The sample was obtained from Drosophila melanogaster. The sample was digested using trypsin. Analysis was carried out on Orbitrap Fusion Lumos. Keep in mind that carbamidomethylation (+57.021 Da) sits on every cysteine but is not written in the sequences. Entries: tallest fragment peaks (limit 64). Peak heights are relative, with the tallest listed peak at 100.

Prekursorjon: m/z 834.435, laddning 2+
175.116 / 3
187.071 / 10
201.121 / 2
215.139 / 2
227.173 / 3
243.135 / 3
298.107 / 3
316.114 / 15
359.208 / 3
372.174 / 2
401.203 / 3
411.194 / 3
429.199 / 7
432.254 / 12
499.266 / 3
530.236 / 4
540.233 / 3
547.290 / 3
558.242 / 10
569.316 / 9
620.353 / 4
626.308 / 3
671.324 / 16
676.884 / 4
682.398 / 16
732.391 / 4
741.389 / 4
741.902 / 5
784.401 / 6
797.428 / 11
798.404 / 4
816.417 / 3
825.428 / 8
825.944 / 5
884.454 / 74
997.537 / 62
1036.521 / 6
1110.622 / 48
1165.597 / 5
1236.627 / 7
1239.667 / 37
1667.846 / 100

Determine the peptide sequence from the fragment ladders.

The precursor ion (m/z 834.435, charge 2+) has a neutral mass of 1666.855 Da.

From the C-terminus, the y series, with water plus one proton (19.018) as its origin:
y1 175.116: +156.098 = R
y? 432.254: +257.138 = perhaps E + K, or R + T (order unknown)
y? 569.316: +137.062 = H
y? 682.398: +113.082 = L/I
y? 797.428: +115.030 = D
y? 884.454: +87.026 = S
y? 997.537: +113.083 = L/I
y? 1110.622: +113.085 = L/I
y? 1239.667: +129.045 = E
Remainder from the last y ion to MH+: 428.20 = an unread stretch

The b-ion series, read from the N-terminus, with a start of 1.007 (one proton):
b? 187.071: +186.064 = perhaps W, or A + D, or E + G (order unknown)
b? 316.114: +129.043 = E
b? 429.199: +113.085 = L/I
b? 558.242: +129.043 = E
b? 671.324: +113.082 = L/I
b? 784.401: +113.077 = L/I

Partial sequence: [186.064]ELELLSDLH[257.138]R. Read L as L or I.

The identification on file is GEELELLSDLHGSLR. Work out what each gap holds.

186.064: GE, 186.064 by calculation
257.138: GSL, 257.138 by calculation
Total: 1666.853 Da calculated, 1666.855 Da from the precursor.

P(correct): 0.99
Marked peaks: y1 175.116, b2 187.071, int EL-CO 215.139, int LL 227.173, int EL 243.135, b3-H2O 298.107, b3 316.114, int EEL 372.174, a4 401.203, b4-H2O 411.194, b4 429.199, y4 432.254, y9 2+ 499.266, b5-H2O 540.233, b5 558.242, y5 569.316, b6 671.324, y12 2+ 676.884, y6 682.398, y13-H2O 2+ 732.391, y13 2+ 741.389, b7 784.401, y7 797.428, p-H2O 2+ 825.428, y8 884.454, y9 997.537, y10 1110.622, b11 1236.627, y11 1239.667, p 1667.846